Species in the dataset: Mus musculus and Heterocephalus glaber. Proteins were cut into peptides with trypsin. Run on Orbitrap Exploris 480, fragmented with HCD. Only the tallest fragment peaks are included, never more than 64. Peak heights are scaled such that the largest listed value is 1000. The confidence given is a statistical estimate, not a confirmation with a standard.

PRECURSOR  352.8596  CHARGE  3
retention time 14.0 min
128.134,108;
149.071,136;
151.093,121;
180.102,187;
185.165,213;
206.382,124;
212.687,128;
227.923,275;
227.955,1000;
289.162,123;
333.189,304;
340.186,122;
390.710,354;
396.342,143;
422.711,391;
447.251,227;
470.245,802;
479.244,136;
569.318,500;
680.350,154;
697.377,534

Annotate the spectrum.
a2 at 185.165, y3 at 333.189, y6-18^2 at 340.186, y7-64^2 at 390.710, y7^2 at 422.711, y4 at 470.245, y5 at 569.318, y6-17 at 680.350, y6 at 697.377

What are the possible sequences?
VLM[+15.9949]QVHASR (very high)